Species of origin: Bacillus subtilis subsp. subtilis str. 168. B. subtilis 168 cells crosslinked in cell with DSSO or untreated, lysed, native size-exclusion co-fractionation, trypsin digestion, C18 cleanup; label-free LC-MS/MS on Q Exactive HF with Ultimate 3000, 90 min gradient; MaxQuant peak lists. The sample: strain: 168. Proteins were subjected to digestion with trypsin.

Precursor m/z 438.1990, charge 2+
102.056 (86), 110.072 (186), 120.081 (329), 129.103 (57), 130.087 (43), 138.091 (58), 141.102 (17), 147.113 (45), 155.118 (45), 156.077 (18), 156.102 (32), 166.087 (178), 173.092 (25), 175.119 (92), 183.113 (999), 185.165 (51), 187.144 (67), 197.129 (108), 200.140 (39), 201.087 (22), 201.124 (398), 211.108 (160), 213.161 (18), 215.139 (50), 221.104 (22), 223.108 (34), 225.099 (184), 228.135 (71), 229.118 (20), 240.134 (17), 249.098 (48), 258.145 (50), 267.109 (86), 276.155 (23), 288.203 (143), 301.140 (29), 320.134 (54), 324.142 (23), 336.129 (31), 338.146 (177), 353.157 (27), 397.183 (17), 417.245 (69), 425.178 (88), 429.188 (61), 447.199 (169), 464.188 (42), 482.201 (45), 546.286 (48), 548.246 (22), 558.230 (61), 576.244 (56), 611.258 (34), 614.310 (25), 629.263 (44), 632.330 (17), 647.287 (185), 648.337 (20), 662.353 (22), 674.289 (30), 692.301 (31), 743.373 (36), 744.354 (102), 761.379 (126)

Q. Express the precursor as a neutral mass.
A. Neutral mass: 874.383 Da; formula: (m/z − 1.00728) × 2.

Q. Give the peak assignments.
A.
- a2, 201.124
- immonium F, 120.081
- immonium H, 110.072
- y6, 647.287
- y1, 166.087
- internal AEH, 338.146
- y4, 447.199
- b2-H2O, 211.108
- internal AEHS, 425.178
- a1, 102.056
- y5-H2O, 558.230
- precursor-H2O²⁺, 429.188
- y5, 576.244
- internal AEH-H2O, 320.134
- y6-H2O, 629.263
- y2, 223.108
- b7-H2O, 692.301
- y6²⁺, 324.142
- b5-H2O, 548.246
- b2, 229.118

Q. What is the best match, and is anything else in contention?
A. EVAEHSGF (prob. 0.98)

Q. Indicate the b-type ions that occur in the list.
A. b2.

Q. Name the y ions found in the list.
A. y1, y2, y4, y5 and y6.

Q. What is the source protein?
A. 6-phospho-beta-glucosidase GmuD (gmuD, O05508), residues 458 to 465.